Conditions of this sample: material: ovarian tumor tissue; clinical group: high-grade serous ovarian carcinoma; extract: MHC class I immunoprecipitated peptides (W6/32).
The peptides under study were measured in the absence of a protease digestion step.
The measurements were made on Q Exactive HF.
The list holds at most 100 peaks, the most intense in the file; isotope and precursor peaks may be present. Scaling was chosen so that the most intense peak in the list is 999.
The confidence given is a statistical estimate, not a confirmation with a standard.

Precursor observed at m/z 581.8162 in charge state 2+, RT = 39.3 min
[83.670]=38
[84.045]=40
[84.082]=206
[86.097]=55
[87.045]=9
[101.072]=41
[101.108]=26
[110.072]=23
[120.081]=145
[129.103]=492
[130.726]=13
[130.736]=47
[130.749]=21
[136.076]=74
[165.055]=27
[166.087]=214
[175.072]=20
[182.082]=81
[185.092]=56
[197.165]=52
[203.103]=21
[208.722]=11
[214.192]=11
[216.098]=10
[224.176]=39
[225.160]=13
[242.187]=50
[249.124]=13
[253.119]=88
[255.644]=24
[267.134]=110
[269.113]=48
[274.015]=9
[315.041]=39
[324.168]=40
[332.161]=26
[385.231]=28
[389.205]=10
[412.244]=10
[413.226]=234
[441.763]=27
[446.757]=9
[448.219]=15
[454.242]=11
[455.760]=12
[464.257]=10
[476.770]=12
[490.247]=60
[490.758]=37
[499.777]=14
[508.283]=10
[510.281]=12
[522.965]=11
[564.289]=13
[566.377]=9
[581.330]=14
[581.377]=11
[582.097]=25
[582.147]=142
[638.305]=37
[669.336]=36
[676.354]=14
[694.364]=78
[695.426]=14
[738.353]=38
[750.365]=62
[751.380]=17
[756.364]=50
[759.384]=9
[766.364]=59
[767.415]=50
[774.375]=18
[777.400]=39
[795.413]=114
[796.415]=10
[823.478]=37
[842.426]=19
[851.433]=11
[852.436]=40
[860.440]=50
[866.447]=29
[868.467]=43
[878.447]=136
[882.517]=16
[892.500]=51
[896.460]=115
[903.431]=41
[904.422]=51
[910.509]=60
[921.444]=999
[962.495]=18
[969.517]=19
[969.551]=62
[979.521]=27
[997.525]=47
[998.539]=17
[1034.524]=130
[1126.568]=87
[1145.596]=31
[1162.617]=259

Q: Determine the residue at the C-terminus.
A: Residue: phenylalanine (F).

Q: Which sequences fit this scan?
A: KLPRAEQSSF (very strong)

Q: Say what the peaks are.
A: Imm-E-H2O = 84.045, Imm-K-NH3 = 84.082, Imm-L/I = 86.097, Imm-Q = 101.072, a1 = 101.108, Imm-F = 120.081, y1 = 166.087, a2 = 214.192, b2-H2O = 224.176, b2-NH3 = 225.160, b2 = 242.187, y2 = 253.119, b7++ = 412.244, b8-H2O++ = 446.757, PRAE internal = 454.242, b8++ = 455.760, b9-NH3++ = 490.758, b5 = 566.377, PRAEQS internal = 669.336, b6 = 695.426, b7 = 823.478, a8 = 882.517, b8-H2O = 892.500, y8-H2O = 903.431, y8-NH3 = 904.422, b8 = 910.509, y8 = 921.444, b9-H2O = 979.521, y9 = 1034.524, parent = 1162.617
Probably mixed in: RQQPPSTTTF (2+, m/z 581.79): y2 = 267.134, b3 = 413.226, b4 = 510.281, b6 = 694.364, y7 = 750.365, b7 = 795.413, b8 = 896.460